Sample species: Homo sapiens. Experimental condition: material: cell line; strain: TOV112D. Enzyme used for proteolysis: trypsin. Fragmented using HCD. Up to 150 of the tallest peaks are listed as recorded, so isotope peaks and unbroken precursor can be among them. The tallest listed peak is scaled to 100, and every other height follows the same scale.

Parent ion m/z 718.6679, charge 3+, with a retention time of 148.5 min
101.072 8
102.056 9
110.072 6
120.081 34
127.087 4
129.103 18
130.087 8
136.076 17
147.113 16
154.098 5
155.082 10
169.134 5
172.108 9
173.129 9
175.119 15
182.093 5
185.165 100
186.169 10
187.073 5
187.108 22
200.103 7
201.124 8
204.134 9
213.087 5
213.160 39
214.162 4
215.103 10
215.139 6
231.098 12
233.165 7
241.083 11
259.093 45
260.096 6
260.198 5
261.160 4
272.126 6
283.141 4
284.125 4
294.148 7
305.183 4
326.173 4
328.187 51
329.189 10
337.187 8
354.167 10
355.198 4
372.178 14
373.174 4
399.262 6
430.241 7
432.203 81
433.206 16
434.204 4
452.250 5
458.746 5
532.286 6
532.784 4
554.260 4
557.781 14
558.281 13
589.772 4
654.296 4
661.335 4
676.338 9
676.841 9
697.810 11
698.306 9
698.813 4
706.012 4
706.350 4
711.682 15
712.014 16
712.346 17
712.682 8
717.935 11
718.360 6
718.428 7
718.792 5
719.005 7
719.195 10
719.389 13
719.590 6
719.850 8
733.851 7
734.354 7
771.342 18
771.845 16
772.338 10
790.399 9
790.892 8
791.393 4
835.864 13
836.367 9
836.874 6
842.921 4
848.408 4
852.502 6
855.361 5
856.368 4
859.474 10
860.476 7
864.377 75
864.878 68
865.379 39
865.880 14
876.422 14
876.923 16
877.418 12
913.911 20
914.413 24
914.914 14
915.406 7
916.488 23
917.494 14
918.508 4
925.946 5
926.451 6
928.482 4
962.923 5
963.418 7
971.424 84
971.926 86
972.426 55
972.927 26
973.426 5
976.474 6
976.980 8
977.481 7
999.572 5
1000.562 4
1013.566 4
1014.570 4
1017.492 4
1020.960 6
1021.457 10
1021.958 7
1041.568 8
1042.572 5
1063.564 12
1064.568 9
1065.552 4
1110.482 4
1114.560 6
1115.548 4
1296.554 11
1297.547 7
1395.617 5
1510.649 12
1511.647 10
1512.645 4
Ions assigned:
175.119: y(1) +R
432.203: y(3) +PC[+57.0215]
589.772: y(9)++
654.296: y(10)++ +E
697.810: y(11)++ +S
771.342: y(12)++ +F
835.864: y(13)++ +E
864.377: y(14)++ +G
913.911: y(15)++ +V
971.424: y(16)++ +D
1020.960: y(17)++ +V
213.160: b(2) +LV
328.187: b(3) +D
185.165: a(2)
172.108: internal AQ-CO
187.073: internal GE
187.108: internal VD-CO
200.103: internal AQ
213.087: internal DP
215.103: internal VD
231.098: internal EE-CO
241.083: internal EE-H2O
259.093: internal EE
272.126: internal DVG
433.206: internal VGEF
101.072: Q immonium
102.056: E immonium
120.081: F immonium
186.169: a(2) M+1
214.162: b(2) M+1
260.096: internal EE M+1
329.189: b(3) M+1
698.306: y(11)++ M+1
698.813: y(11)++ M+2
771.845: y(12)++ M+1
836.367: y(13)++ M+1
836.874: y(13)++ M+2
864.878: y(14)++ M+1
865.379: y(14)++ M+2
865.880: y(14)++ M+3
914.413: y(15)++ M+1
914.914: y(15)++ M+2
971.926: y(16)++ M+1
972.426: y(16)++ M+2
972.927: y(16)++ M+3
1021.457: y(17)++ M+1
1021.958: y(17)++ M+2
First choice: LVDVGEFSEEAQFRDPC[+57.0215]R (confidence 99%)
PTMs: carbamidomethylation on C17
Chemical formula: C92H140N26O32S
Calculated monoisotopic mass: 2152.9848 Da
Precursor mass error: -1.3 ppm
Intensity explained: 59%
Source protein: DNA polymerase epsilon catalytic subunit A (POLE, Q07864)
Organism: Homo sapiens
Observed mass: 2152.982 Da
Order not fixed by the main ion series: E10-D15, P16-C17